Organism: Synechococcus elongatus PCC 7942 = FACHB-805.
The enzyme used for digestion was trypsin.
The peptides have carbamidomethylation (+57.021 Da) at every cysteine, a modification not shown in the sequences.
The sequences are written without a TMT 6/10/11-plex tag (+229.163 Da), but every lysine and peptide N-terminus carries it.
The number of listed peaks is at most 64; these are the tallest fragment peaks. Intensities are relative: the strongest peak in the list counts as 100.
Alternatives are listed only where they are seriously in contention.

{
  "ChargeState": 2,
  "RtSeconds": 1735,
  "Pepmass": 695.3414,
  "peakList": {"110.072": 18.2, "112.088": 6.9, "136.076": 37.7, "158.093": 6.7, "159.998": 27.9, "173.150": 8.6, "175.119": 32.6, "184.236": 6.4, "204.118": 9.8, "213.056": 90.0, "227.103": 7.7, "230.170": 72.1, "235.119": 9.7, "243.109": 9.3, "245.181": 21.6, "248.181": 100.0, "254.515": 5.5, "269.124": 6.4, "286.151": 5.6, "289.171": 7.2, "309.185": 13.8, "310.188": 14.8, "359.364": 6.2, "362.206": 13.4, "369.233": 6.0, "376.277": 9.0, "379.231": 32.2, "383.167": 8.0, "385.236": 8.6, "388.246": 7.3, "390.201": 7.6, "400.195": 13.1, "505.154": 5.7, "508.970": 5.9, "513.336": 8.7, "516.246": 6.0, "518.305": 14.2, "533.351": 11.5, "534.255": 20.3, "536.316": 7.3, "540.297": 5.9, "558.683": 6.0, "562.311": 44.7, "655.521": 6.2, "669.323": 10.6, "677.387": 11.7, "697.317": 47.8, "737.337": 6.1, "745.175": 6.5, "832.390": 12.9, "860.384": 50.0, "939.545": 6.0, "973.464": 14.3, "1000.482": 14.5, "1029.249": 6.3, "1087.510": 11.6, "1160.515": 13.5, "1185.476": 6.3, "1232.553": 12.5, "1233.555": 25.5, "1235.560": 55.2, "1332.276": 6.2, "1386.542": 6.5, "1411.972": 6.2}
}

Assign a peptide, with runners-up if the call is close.
CGSYYINQR
P(correct): 99%

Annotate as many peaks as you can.
y1 = 175.119 | y8 = 1000.482 | b1 = 390.201 | b3 = 534.255 | b4 = 697.317 | b5 = 860.384 | b6 = 973.464 | b7 = 1087.510 | y1-17 = 158.093 | y2-17 = 286.151 | y3-17 = 400.195 | b3-18 = 516.246 | a1 = 362.206 | a4 = 669.323 | a5 = 832.390 | imm. R-17 = 112.088 | imm. Y = 136.076 | whole tag = 230.170

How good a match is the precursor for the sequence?
Referenced to the computed m/z of 695.3428, the error is -2.0 ppm.